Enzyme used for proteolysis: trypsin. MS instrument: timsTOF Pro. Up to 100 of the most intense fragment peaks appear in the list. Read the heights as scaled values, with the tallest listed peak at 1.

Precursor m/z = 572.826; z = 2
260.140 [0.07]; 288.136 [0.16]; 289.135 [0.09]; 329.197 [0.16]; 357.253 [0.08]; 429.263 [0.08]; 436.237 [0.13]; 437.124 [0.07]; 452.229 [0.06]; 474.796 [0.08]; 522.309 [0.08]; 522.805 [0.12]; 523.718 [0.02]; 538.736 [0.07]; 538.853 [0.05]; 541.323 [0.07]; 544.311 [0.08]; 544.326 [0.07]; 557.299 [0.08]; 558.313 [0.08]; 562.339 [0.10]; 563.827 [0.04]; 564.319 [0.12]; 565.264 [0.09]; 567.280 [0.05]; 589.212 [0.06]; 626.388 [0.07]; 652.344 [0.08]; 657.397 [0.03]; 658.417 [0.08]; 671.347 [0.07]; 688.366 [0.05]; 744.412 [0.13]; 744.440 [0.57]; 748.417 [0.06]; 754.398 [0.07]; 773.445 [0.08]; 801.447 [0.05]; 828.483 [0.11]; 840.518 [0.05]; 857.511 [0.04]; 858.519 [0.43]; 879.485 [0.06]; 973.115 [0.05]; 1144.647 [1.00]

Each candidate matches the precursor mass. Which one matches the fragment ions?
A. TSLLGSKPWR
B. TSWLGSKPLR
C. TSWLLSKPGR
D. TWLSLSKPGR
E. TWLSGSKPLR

D, namely TWLSLSKPGR.

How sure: 0.99
Fragment matches:
260.14: a2+
288.14: b2+
329.20: y3+
429.26: y8++
522.31: y9++
544.33: y5+
563.83: precursor-H2O++
564.32: precursor-NH3++
657.40: y6+
688.37: b6+
744.44: y7+
857.51: y8+
1144.65: precursor+